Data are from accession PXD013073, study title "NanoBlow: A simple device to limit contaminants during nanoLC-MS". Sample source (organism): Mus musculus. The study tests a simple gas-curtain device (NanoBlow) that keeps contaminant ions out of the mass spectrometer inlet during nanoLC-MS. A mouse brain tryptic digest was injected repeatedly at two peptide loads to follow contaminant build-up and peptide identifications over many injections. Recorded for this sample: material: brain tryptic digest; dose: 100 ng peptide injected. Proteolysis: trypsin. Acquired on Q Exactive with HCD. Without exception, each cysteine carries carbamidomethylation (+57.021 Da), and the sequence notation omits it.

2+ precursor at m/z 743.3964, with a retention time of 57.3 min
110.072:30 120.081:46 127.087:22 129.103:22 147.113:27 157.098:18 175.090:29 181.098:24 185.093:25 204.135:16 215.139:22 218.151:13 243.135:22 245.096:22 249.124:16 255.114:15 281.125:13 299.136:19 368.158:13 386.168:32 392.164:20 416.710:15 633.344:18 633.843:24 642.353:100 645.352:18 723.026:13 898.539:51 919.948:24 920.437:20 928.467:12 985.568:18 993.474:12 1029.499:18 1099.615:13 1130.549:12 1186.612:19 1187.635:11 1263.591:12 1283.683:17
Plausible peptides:
1. AMPSNSPVAALAATGK | probable
Modified residues: none
Mass error: +8.4 ppm
Share of listed intensity explained: 43%
Bond coverage: 6 of 15
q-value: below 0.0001
From protein: Vesicle-associated membrane protein-associated protein B (Vapb, Q9QY76)
Protein positions: 201-216
Neutral mass: 1484.778 Da
Residues whose order the peaks leave open: A1-M2, P3-S4, P7-T14
Matched peaks: y1 147.113 | y2 204.135 | y10 898.539 | y11 985.568 | y12 1099.615 | y14++ 642.353 | y1-H2O 129.103 | y14-H2O++ 633.344 | y14-NH3++ 633.843 | a2 175.090 | internal-PSN-H2O 281.125 | internal-PSN 299.136 | internal-PSNS 386.168